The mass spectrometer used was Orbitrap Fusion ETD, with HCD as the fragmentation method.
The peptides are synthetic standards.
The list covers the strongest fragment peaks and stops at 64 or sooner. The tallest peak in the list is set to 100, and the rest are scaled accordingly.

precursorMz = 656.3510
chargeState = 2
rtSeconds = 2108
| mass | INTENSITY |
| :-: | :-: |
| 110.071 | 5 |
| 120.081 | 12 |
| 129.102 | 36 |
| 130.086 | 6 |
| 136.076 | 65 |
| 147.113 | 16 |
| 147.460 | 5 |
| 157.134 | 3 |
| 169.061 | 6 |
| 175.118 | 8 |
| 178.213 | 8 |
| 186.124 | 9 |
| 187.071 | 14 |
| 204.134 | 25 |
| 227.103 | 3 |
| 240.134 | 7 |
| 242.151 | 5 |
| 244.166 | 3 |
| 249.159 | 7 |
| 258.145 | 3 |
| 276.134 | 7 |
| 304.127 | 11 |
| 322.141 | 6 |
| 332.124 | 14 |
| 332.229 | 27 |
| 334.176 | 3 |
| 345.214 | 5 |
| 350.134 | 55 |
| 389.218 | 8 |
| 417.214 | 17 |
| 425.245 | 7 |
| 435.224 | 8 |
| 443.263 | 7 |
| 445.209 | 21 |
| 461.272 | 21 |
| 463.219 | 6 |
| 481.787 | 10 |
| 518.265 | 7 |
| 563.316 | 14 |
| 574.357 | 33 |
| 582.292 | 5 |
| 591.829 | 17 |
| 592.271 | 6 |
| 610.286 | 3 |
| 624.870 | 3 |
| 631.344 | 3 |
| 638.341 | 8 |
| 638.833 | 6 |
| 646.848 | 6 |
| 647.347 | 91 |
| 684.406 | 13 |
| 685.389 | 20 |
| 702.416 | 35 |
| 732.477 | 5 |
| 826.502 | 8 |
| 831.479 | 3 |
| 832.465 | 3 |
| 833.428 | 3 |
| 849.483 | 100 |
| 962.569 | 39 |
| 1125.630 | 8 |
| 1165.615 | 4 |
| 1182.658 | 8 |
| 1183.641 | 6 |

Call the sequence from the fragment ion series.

Precursor at m/z 656.3510 and 2+, hence neutral mass 1310.687 Da.

y ladder, read from the C-terminal end, beginning with water plus a proton (19.018):
y1 147.113: +128.095 = K
y2 204.134: +57.021 = G
y3 332.229: +128.095 = K
y4 461.272: +129.043 = E
y5 574.357: +113.085 = L/I
y6 702.416: +128.059 = Q
y7 849.483: +147.067 = F
y8 962.569: +113.086 = L/I
y9 1125.630: +163.061 = Y
y10 1182.658: +57.028 = G
Spacing between the final y ion and MH+: 129.04 = E

b series from the N-terminal end, starting value H+ (1.007):
b? 187.071: +186.064 = a gap consistent with W, or A + D, or E + G
b? 350.134: +163.063 = Y
b? 463.219: +113.085 = L/I
b? 610.286: +147.067 = F

Record: peptide EGYLFQLEKGK, matched; mass 1310.687 Da, calculated. These steps cannot tell L from I.

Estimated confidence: high
Peak annotations: [(147.113, "y(1)"), (204.134, "y(2)"), (332.229, "y(3)"), (461.272, "y(4)"), (574.357, "y(5)"), (702.416, "y(6)"), (849.483, "y(7)"), (425.245, "y(7)^2"), (962.569, "y(8)"), (481.787, "y(8)^2"), (1125.630, "y(9)"), (563.316, "y(9)^2"), (1182.658, "y(10)"), (591.829, "y(10)^2"), (187.071, "b(2)"), (350.134, "b(3)"), (463.219, "b(4)"), (610.286, "b(5)"), (129.102, "y(1)-H2O"), (130.086, "y(1)-NH3"), (186.124, "y(2)-H2O"), (443.263, "y(4)-H2O"), (684.406, "y(6)-H2O"), (685.389, "y(6)-NH3"), (831.479, "y(7)-H2O"), (169.061, "b(2)-H2O"), (332.124, "b(3)-H2O"), (445.209, "b(4)-H2O"), (592.271, "b(5)-H2O"), (322.141, "a(3)"), (435.224, "a(4)"), (582.292, "a(5)"), (647.347, "p-H2O^2"), (240.134, "int EK-H2O"), (242.151, "int QL"), (258.145, "int EK"), (276.134, "int FQ"), (334.176, "int GYL"), (389.218, "int LFQ"), (518.265, "int FQLE"), (120.081, "Imm-F"), (136.076, "Imm-Y"), (1183.641, "y(10)+i")]